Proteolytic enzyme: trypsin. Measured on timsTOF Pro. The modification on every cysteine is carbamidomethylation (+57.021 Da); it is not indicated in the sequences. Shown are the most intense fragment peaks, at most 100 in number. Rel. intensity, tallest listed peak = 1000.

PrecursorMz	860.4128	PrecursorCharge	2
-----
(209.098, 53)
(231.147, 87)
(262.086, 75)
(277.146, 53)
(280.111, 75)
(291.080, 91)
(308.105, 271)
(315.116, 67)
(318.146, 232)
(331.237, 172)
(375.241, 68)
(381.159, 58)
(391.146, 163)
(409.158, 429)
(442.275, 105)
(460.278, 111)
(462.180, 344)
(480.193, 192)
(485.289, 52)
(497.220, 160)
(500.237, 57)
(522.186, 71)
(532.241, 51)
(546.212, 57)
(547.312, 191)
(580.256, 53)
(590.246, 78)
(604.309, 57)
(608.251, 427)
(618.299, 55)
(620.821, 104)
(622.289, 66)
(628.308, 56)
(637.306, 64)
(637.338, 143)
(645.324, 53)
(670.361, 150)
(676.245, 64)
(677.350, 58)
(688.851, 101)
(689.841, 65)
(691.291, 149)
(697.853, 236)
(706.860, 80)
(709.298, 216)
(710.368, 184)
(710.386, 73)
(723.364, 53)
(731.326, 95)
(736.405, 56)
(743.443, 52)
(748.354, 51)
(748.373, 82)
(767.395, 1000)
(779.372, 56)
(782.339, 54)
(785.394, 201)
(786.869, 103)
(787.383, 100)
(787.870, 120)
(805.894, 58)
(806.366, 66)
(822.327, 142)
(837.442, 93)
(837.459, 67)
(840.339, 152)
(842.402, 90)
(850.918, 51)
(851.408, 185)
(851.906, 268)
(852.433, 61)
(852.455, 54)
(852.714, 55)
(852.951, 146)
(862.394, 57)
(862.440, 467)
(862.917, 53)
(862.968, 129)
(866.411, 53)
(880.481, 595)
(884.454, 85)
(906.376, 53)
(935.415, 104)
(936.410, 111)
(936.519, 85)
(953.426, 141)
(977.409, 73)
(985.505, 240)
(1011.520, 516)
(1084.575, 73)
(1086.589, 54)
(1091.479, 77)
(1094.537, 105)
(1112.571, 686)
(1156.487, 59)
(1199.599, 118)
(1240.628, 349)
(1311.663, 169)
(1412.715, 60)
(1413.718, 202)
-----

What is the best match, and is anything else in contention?
FCTAQTMLGYSELAK
Assignment confidence: 0.99
Lower-ranked matches: none

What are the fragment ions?
262.086 is CT internal; 280.111 is a2; 308.105 is b2; 331.237 is y3; 381.159 is a3; 391.146 is b3-18; 409.158 is b3; 460.278 is y4; 462.180 is b4-18; 480.193 is b4; 547.312 is y5; 580.256 is a5; 590.246 is b5-18; 608.251 is b5; 620.821 is y11(2+); 691.291 is b6-18; 697.853 is y13-18(2+); 706.860 is y13(2+); 709.298 is b6; 710.368 is y6; 767.395 is y7; 786.869 is y14(2+); 822.327 is b7-18; 840.339 is b7; 851.408 is precursor-18(2+); 851.906 is precursor-17(2+); 880.481 is y8; 935.415 is b8-18; 936.410 is b8-18+i; 953.426 is b8; 1011.520 is y9; 1112.571 is y10; 1156.487 is b10-17; 1240.628 is y11; 1311.663 is y12; 1412.715 is y13